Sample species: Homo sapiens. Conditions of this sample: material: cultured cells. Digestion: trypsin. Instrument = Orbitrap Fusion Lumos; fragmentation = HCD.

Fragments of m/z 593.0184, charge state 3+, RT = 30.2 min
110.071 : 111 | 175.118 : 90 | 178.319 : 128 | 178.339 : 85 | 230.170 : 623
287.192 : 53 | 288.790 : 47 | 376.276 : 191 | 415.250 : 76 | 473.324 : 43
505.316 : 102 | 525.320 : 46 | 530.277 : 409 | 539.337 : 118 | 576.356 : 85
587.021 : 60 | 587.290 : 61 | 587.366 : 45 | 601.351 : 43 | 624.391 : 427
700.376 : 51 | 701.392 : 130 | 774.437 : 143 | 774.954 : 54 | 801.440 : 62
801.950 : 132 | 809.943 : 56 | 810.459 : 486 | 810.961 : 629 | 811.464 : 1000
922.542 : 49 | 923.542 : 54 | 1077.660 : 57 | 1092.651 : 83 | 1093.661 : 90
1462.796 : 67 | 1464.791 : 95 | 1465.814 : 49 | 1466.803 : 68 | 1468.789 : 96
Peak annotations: 230.170: cleaved tag; 287.192: b(1); 376.276: y(1); 415.250: b(2); 505.316: y(2); 530.277: b(3); 539.337: y(6)(2+); 576.356: y(3); 587.021: prec-H2O(3+); 587.366: y(7)-NH3(2+); 601.351: b(8)(2+); 624.391: y(8)(2+); 700.376: b(5); 701.392: b(10)(2+); 1077.660: y(6)
Peptide call: (+229.16)-GQDGIGSK(+229.16)AEK(+229.16)
Confidence: 99%
Modifications: a TMT 6/10/11-plex tag on the N-terminus, a TMT 6/10/11-plex tag on K8 and a TMT 6/10/11-plex tag on K11 | Elemental formula: C68[13C]12H136N17[15N]3O24 | Share of listed intensity explained: 39% | Bonds covered: 7 of 10 | Protein match: Poly [ADP-ribose] polymerase 1 (PARP1, P09874) | Protein positions: 98-108 | Taxon: Homo sapiens | Observed mass: 1776.033 Da | Order not shown by the fragments: G4-I5, G6-K8